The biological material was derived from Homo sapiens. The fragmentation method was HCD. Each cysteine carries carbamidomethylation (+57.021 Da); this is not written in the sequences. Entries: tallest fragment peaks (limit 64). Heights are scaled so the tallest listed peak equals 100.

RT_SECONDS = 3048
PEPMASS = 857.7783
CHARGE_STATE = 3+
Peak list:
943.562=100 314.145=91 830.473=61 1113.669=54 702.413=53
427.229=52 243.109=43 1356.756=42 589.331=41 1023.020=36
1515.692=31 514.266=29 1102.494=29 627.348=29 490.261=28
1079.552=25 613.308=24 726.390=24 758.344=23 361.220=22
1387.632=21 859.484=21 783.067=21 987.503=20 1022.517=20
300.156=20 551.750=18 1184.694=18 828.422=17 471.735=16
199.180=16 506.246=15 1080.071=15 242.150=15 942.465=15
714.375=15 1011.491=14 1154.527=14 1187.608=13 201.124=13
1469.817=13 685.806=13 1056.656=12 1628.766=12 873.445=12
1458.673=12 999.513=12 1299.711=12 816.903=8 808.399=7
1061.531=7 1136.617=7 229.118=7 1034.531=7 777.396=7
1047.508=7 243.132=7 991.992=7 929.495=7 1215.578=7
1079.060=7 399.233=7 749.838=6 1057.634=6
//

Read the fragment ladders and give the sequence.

Precursor (3+) at m/z 857.7783: neutral mass 2570.313 Da.

y series, C-terminal residue first, counted from water plus a proton (19.018):
y 361.220: +342.202 = residues not identified by this step
y 490.261: +129.041 = E
y 589.331: +99.070 = V
y 702.413: +113.082 = L/I
y 830.473: +128.060 = Q
y 943.562: +113.089 = L/I
y 1056.656: +113.094 = L/I
y 1113.669: +57.013 = G
y 1184.694: +71.025 = A
y 1299.711: +115.017 = D
y 1469.817: +170.106 = a gap, perhaps A + V, or G + L/I
Remaining mass between the last y ion and MH+: 1101.50 = residues not identified by this step

b series, N-terminal end first, starting from the mass of a proton (1.007):
b 399.233: +398.226 = residues not identified by this step
b 514.266: +115.033 = D
b 627.348: +113.082 = L/I
b 714.375: +87.027 = S
b 828.422: +114.047 = N
b 942.465: +114.043 = N
b 1102.494: +160.029 = C(+57.02)
b 1215.578: +113.084 = L/I
b 1387.632: +172.054 = a gap, perhaps D + G
b 1458.673: +71.041 = A
b 1515.692: +57.019 = G
b 1628.766: +113.074 = L/I

From b 1215.578, y 1299.711 and the neutral mass: 57.04 = G

Combined: [398.226 Da]DLSNNCLGDAGLLQLVE[342.202 Da]. These steps give only the mass of each gap. L = Leu or Ile.

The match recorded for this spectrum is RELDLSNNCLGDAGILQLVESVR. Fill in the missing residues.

398.226 Da is REL, whose residues add up to 398.228.
342.202 Da is SVR, whose residues add up to 342.202.
Whole peptide: calculated 2570.312 Da, measured 2570.313.

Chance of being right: 0.99
Assignments:
mz,ion
361.220,y3
490.261,y4
589.331,y5
702.413,y6
830.473,y7
943.562,y8
1056.656,y9
1113.669,y10
1184.694,y11
1299.711,y12
1356.756,y13
1469.817,y14
929.495,y17^2+
399.233,b3
514.266,b4
627.348,b5
714.375,b6
828.422,b7
942.465,b8
471.735,b8^2+
1102.494,b9
551.750,b9^2+
1215.578,b10
1387.632,b12
1458.673,b13
1515.692,b14
758.344,b14^2+
1628.766,b15
991.992,b18^2+
685.806,b12-NH3^2+
749.838,b14-NH3^2+
201.124,internal LS
229.118,internal LD
242.150,internal LQ
243.132,internal EL